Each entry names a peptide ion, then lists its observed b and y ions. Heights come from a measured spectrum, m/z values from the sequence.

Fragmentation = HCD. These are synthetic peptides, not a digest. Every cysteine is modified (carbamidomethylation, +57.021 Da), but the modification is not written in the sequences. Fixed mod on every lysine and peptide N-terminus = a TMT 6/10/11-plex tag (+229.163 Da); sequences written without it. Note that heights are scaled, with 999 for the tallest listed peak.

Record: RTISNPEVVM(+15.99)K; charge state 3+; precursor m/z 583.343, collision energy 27
244.163 20 [b2++];
262.159 30 [y2++];
311.693 170 [y3++];
344.221 30 [b4++];
361.228 40 [y4++];
376.276 150 [y1];
401.243 160 [b5++];
449.769 50 [b6++];
474.275 190 [y6++];
514.290 849 [b7++];
523.311 350 [y2];
563.825 999 [b8++];
613.359 549 [b9++];
622.380 410 [y3];
686.876 110 [b10++];
721.448 170 [y4];
801.478 90 [b5];
850.491 20 [y5];
947.543 30 [y6];
1027.573 50 [b7];
1126.642 40 [b8]

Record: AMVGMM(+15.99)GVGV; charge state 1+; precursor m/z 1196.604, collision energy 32
301.207 539 [b1];
432.248 999 [b2];
531.316 969 [b3];
588.338 859 [b4];
719.378 829 [b5];
866.414 200 [b6];
923.435 260 [b7];
1022.503 200 [b8];
1079.525 100 [b9]

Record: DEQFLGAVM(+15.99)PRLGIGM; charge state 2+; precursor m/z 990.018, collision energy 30
345.197 40 [b1];
474.240 30 [b2];
602.298 30 [b3];
743.423 20 [y7];
749.367 30 [b4];
862.451 30 [b5];
919.472 10 [b6];
990.509 999 [b7];
1089.578 20 [b8];
1117.586 10 [y11];
1236.613 10 [b9]

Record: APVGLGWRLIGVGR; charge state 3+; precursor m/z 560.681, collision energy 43
175.119 589 [y1];
232.140 150 [y2];
301.207 999 [b1];
331.209 60 [y3];
385.753 40 [y7++];
388.230 529 [y4];
398.260 80 [b2];
478.793 40 [y8++];
497.328 180 [b3];
501.314 400 [y5];
507.304 60 [y9++];
533.822 290 [b8++];
554.350 729 [b4];
563.846 50 [y10++];
590.364 80 [b9++];
592.357 120 [y11++];
614.398 500 [y6];
641.891 70 [y12++];
646.906 80 [b10++];
667.434 220 [b5];
675.416 280 [b11++];
690.417 739 [y13++];
724.456 350 [b6];
724.951 50 [b12++];
753.461 310 [b13++];
910.535 30 [b7];
1126.684 10 [y10];
1183.706 10 [y11];
1349.826 10 [b11]

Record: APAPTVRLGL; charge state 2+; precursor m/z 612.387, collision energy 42
132.102 20 [y1];
189.123 50 [y2];
301.207 739 [b1];
302.207 30 [y3];
378.242 60 [y7++];
398.260 60 [b2];
458.309 70 [y4];
461.787 170 [b7++];
469.297 460 [b3];
546.840 20 [b9++];
557.377 60 [y5];
658.425 50 [y6];
667.398 250 [b5];
755.477 240 [y7];
766.466 90 [b6];
826.515 100 [y8];
923.567 999 [y9]

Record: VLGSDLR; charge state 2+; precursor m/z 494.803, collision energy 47
175.119 529 [y1];
288.203 999 [y2];
329.239 280 [b1];
442.323 90 [b2];
499.344 80 [b3];
547.283 20 [y5];
586.376 50 [b4];
660.367 30 [y6];
701.403 170 [b5]